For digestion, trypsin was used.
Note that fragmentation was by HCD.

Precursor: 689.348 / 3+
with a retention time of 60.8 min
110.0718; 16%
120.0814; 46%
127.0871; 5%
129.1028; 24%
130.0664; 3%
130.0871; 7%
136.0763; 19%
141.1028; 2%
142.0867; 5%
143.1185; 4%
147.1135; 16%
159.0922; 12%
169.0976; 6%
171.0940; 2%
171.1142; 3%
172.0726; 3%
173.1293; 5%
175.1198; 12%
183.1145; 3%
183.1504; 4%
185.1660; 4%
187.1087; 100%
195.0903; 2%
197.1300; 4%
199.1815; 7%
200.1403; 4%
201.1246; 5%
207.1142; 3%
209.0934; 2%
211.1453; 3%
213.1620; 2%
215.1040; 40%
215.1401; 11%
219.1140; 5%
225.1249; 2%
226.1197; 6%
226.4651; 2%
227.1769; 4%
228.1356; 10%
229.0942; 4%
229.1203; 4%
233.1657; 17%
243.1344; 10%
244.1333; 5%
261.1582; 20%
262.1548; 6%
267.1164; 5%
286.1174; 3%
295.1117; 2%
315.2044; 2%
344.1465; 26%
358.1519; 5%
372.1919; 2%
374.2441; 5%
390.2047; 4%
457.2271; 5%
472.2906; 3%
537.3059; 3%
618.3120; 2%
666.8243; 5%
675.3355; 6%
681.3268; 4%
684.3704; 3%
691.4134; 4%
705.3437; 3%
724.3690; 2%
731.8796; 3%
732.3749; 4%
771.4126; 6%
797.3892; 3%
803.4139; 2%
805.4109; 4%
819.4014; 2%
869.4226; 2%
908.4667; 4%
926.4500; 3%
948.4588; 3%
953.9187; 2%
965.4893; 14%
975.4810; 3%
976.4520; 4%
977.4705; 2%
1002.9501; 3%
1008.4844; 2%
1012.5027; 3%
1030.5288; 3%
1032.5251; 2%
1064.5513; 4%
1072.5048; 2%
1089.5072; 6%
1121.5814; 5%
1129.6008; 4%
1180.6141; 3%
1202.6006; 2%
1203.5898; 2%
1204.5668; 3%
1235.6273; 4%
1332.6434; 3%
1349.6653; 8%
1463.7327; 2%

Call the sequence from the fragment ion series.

The precursor m/z of 689.348 at charge 3+ translates to a neutral mass of 2065.022 Da.

Beginning at water plus a proton (19.018), read the y ions from the C-terminus:
y1 147.1135: +128.0957 = K
y2 261.1582: +114.0447 = N
y3 374.2441: +113.0859 = L/I
y4 537.3059: +163.0618 = Y
y5 684.3704: +147.0645 = F
y6 771.4126: +87.0422 = S
y7 908.4667: +137.0541 = H
y8 965.4893: +57.0226 = G
y9 1064.5513: +99.0620 = V
y10 1121.5814: +57.0301 = G
y11 1235.6273: +114.0459 = N
y12 1349.6653: +114.0380 = N
Gap between the last y ion and the whole peptide (MH+): 716.36 = a gap that this step does not resolve

Stepping through the b ions from the N-terminus, beginning from a proton (1.007):
b2 215.1040: +214.0967 = a gap consistent with D + V
b3 344.1465: +129.0425 = E
b4 457.2271: +113.0806 = L/I

The complement of y 1349.6653 lies 260.14 from b 457.2271: a gap consistent with F + L/I

These singly charged ions give only part of the sequence: [214.0967]EL[260.14]NNGVGHSFYLNK. I and L are not distinguished.

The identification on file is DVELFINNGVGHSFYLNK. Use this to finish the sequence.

The gap of 214.0967 is DV, calculated 214.095.
The gap of 260.14 is FI, calculated 260.152.
Calculated mass 2065.027 Da; observed 2065.022 Da.

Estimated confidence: 0.99
Peak assignments: 147.1135 is y_1 | 261.1582 is y_2 | 374.2441 is y_3 | 537.3059 is y_4 | 684.3704 is y_5 | 771.4126 is y_6 | 908.4667 is y_7 | 965.4893 is y_8 | 1064.5513 is y_9 | 1121.5814 is y_10 | 1235.6273 is y_11 | 618.3120 is y_11^2+ | 1349.6653 is y_12 | 675.3355 is y_12^2+ | 731.8796 is y_13^2+ | 805.4109 is y_14^2+ | 215.1040 is b_2 | 344.1465 is b_3 | 457.2271 is b_4 | 129.1028 is y_1-18 | 130.0871 is y_1-17 | 244.1333 is y_2-17 | 948.4588 is y_8-17 | 1332.6434 is y_12-17 | 666.8243 is y_12-17^2+ | 187.1087 is a_2 | 172.0726 is internal NG | 195.0903 is internal GH | 200.1403 is internal IN-28 | 201.1246 is internal VE-28 | 215.1401 is internal EL-28 | 225.1249 is internal EL-18 | 228.1356 is internal IN | 229.0942 is internal NN | 229.1203 is internal VE | 243.1344 is internal EL | 286.1174 is internal NNG | 372.1919 is internal ELF-18 | 390.2047 is internal ELF | 110.0718 is Imm-H | 120.0814 is Imm-F | 136.0763 is Imm-Y | 732.3749 is y_13^2+ iso1